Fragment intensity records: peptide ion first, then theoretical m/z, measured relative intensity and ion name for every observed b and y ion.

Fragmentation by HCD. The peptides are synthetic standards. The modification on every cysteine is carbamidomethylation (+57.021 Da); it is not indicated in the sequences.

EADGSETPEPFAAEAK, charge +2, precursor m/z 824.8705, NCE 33
147.11 0.09 (y1) / 201.09 0.08 (b2) / 218.15 0.14 (y2) / 347.19 0.08 (y3) / 418.23 0.16 (y4) / 489.27 0.18 (y5) / 636.34 0.04 (y6) / 733.39 0.69 (y7) / 862.43 0.04 (y8) / 959.48 1.00 (y9)
1060.53 0.28 (y10) / 1189.57 0.13 (y11) / 1276.61 0.05 (y12) / 1333.63 0.05 (y13)

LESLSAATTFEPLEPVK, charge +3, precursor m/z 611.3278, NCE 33
147.11 0.49 (y1) / 243.13 0.38 (b2) / 246.18 0.08 (y2) / 330.17 0.16 (b3) / 341.71 0.17 (y6++) / 343.23 0.85 (y3) / 472.28 0.15 (y4) / 530.28 0.45 (b5) / 530.29 0.45 (y9++) / 585.36 0.09 (y5)
601.32 0.08 (b6) / 682.41 1.00 (y6) / 811.46 0.46 (y7) / 958.52 0.27 (y8) / 1059.57 0.15 (y9) / 1160.62 0.06 (y10)

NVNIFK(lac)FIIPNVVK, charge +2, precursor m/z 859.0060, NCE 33
147.11 0.05 (y1) / 214.12 0.47 (b2) / 246.18 0.06 (y2) / 328.16 0.44 (b3) / 345.25 0.04 (y3) / 441.25 0.13 (b4) / 459.29 0.02 (y4) / 556.35 1.00 (y5) / 565.35 0.01 (y9++) / 588.31 0.04 (b5)
638.89 0.01 (y10++) / 669.43 0.21 (y6) / 782.51 0.12 (y7) / 788.43 0.04 (b6) / 929.58 0.29 (y8) / 935.50 0.03 (b7) / 1048.58 0.01 (b8) / 1129.70 0.16 (y9) / 1276.77 0.21 (y10) / 1389.85 0.03 (y11)
1503.89 0.03 (y12)

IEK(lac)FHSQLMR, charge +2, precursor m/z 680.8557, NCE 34
175.12 0.31 (y1) / 243.13 0.17 (b2) / 306.16 0.12 (y2) / 386.20 0.26 (y6++) / 419.24 0.10 (y3) / 443.25 0.48 (b3) / 459.73 0.10 (y7++) / 547.30 0.15 (y4) / 559.79 0.41 (y8++) / 590.32 0.03 (b4)
624.31 0.25 (y9++) / 634.33 0.79 (y5) / 727.38 0.07 (b5) / 771.39 1.00 (y6) / 814.41 0.04 (b6) / 918.46 0.96 (y7) / 942.47 0.05 (b7) / 1055.55 0.05 (b8) / 1118.58 0.50 (y8) / 1186.59 0.02 (b9)
1247.62 0.15 (y9)

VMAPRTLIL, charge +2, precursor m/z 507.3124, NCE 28
132.10 0.22 (y1) / 231.12 0.44 (b2) / 245.19 0.11 (y2) / 302.15 0.08 (b3) / 356.74 0.01 (y6++) / 385.22 0.05 (b7++) / 441.77 0.02 (b8++) / 615.42 0.01 (y5) / 656.35 0.03 (b6) / 712.47 0.57 (y6)
769.44 0.44 (b7) / 783.51 1.00 (y7) / 882.52 0.35 (b8) / 914.55 0.26 (y8)

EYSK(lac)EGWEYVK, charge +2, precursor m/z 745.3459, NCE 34
147.11 0.43 (y1) / 246.18 0.21 (y2) / 293.11 0.20 (b2) / 409.24 0.39 (y3) / 538.29 0.29 (y4) / 555.78 0.06 (y8++) / 672.29 0.14 (b10++) / 724.37 0.12 (y5) / 781.39 1.00 (y6) / 910.43 0.87 (y7)
952.40 0.07 (b7) / 1110.55 0.24 (y8) / 1197.58 0.56 (y9)

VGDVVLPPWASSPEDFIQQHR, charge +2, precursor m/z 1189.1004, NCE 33
175.12 0.66 (y1) / 272.12 0.69 (b3) / 312.18 0.11 (y2) / 371.19 1.00 (b4) / 470.26 0.36 (b5) / 680.40 0.12 (b7) / 828.45 0.62 (y6) / 897.93 0.53 (y15++) / 1169.57 0.29 (y9) / 1343.63 0.34 (y11)
1794.86 0.45 (y15)

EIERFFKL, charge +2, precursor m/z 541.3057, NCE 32
132.10 0.35 (y1) / 243.13 0.12 (b2) / 260.20 0.44 (y2) / 407.27 0.05 (y3) / 420.24 0.08 (y6++) / 475.76 0.49 (b7++) / 476.78 0.12 (y7++) / 528.28 0.25 (b4) / 675.35 0.33 (b5) / 710.43 0.11 (y5)
822.41 1.00 (b6) / 839.48 0.81 (y6) / 950.51 0.47 (b7) / 952.56 0.10 (y7)

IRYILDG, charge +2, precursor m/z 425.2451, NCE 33
191.07 0.42 (y2) / 270.19 0.17 (b2) / 304.15 0.02 (y3) / 417.23 0.02 (y4) / 433.26 0.32 (b3) / 546.34 1.00 (b4) / 659.42 0.39 (b5) / 736.40 0.03 (y6) / 774.45 0.13 (b6)

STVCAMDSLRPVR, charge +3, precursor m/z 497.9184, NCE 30
175.12 0.06 (y1) / 189.09 0.10 (b2) / 364.23 0.15 (y6++) / 371.24 0.04 (y3) / 421.75 0.02 (y7++) / 487.27 0.09 (y8++) / 522.78 0.36 (y9++) / 602.80 1.00 (y10++) / 652.33 0.56 (y11++) / 702.86 0.02 (y12++)